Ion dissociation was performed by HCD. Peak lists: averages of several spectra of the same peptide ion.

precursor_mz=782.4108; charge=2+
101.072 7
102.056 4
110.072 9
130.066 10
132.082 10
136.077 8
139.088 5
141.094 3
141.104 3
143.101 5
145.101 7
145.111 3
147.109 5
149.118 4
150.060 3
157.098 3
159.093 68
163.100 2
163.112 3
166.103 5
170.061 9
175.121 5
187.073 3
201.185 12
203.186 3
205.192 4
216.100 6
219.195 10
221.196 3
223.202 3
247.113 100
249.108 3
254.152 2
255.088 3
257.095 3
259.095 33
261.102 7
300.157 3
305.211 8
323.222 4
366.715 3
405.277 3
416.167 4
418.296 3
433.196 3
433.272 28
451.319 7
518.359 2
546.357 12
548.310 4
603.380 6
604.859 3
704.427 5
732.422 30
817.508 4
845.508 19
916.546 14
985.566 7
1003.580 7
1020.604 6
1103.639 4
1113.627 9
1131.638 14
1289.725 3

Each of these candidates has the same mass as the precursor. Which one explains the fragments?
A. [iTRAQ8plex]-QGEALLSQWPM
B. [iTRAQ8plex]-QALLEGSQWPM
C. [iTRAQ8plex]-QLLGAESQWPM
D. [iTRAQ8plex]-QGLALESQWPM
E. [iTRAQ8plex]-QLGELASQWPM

Candidate E.

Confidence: very strong, 99%
Ions assigned: 101.072 (imm. Q) | 102.056 (imm. E) | 150.060 (y1) | 159.093 (imm. W) | 187.073 (int. GE) | 216.100 (int. SQ) | 247.113 (y2) | 300.157 (int. LGE) | 305.211 (whole tag) | 405.277 (a1) | 433.196 (y3) | 433.272 (b1) | 518.359 (a2) | 546.357 (b2) | 603.380 (b3) | 704.427 (a4) | 732.422 (b4) | 817.508 (a5) | 845.508 (b5) | 916.546 (b6) | 985.566 (b7-H2O) | 1003.580 (b7) | 1103.639 (a8) | 1113.627 (b8-H2O) | 1131.638 (b8)